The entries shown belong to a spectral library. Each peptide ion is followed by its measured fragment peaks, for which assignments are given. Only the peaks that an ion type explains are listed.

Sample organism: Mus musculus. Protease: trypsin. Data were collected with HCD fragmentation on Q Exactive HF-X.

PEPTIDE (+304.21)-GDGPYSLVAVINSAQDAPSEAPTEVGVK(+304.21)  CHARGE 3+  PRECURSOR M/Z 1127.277
#1 136.08	14 immonium Y
#2 185.09	10 internal PS
#3 202.08	9 internal NS
#4 288.12	9 internal SEA
#5 315.13	11 internal AQD
#6 385.17	26 internal APSE
#7 451.33	56 y1
#8 477.27	22 b2
#9 550.40	13 y2
#10 607.42	91 y3
#11 706.49	28 y4
#12 709.40	9 y11 2+
#13 794.41	15 b5
#14 835.53	13 y5
#15 863.43	30 b6-H2O
#16 881.44	31 b6
#17 976.52	17 b7-H2O
#18 994.53	48 b7
#19 1033.63	100 y7
#20 1093.60	66 b8
#21 1104.67	25 y8
#22 1164.63	70 b9
#23 1263.70	57 b10
#24 1376.79	21 b11
#25 1417.80	60 y11
Confidence: 0.99

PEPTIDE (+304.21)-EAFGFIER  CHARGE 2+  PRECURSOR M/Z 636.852
#1 112.09	11 immonium R-NH3
#2 120.08	78 immonium F
#3 158.09	12 y1-NH3
#4 175.12	100 y1
#5 287.14	15 y2-NH3
#6 304.16	9 y2
#7 305.22	8 tag ion
#8 352.17	8 internal FGF
#9 400.22	8 y3-NH3
#10 406.26	8 a1
#11 423.20	6 internal AFGF
#12 434.26	17 b1
#13 505.30	13 b2
#14 621.34	9 y5
#15 652.36	10 b3
#16 709.39	36 b4
#17 768.41	10 y6
#18 828.46	17 a5
#19 839.44	40 y7
#20 856.46	41 b5
#21 969.54	7 b6
Confidence: 0.99

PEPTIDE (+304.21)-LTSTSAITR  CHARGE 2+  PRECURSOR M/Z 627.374
#1 158.09	16 y1-NH3
#2 175.12	100 y1
#3 259.14	20 y2-NH3
#4 276.17	14 y2
#5 305.21	38 tag ion
#6 390.30	12 a1
#7 418.30	31 b1
#8 618.37	12 p-H2O 2+
#9 735.40	19 y7
#10 776.45	16 b5-H2O
#11 794.46	17 b5
#12 836.45	37 y8
#13 847.48	16 b6-H2O
#14 865.50	36 b6
#15 978.58	13 b7
Confidence: 0.99

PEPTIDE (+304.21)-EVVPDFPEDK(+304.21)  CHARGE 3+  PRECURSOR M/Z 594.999
#1 120.08	100 immonium F
#2 185.09	6 internal PD-CO
#3 199.11	24 internal PE-CO
#4 213.09	59 internal PD
#5 227.10	24 internal PE
#6 305.22	18 tag ion
#7 396.73	32 y4 2+
#8 434.26	60 b1
#9 451.32	53 y1
#10 505.33	12 a2
#11 533.33	81 b2
#12 566.35	40 y2
#13 604.40	12 a3
#14 632.39	77 b3
#15 677.38	11 y3-H2O
#16 695.39	45 y3
#17 792.44	33 y4
#18 844.47	45 b5
Confidence: 0.99

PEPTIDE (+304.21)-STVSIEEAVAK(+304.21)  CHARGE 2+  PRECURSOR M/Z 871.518
#1 305.22	36 tag ion
#2 392.25	38 b1
#3 451.32	81 y1
#4 493.30	42 b2
#5 522.36	92 y2
#6 564.37	16 a3
#7 592.36	47 b3
#8 621.43	35 y3
#9 661.38	14 b4-H2O
#10 679.39	56 b4
#11 692.46	46 y4
#12 764.48	12 a5
#13 774.47	15 b5-H2O
#14 792.48	33 b5
#15 821.51	24 y5
#16 921.52	44 b6
#17 950.55	36 y6
#18 1050.57	64 b7
#19 1121.60	100 b8
#20 1150.66	29 y8
#21 1220.67	70 b9
#22 1291.71	19 b10
Confidence: 0.99

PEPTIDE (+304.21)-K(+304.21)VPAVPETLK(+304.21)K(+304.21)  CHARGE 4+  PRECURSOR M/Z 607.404
#1 305.21	42 tag ion
#2 369.26	28 b1 2+
#3 418.80	60 b2 2+
#4 451.32	100 y1
#5 502.84	91 b4 2+
#6 549.38	20 y4 2+
#7 552.38	71 b5 2+
#8 662.43	85 y6 2+
#9 711.97	14 y7 2+
#10 737.52	16 b1
#11 796.01	25 y9 2+
#12 836.59	19 b2
#13 1103.75	15 b5
#14 1323.85	27 y6
Confidence: 0.99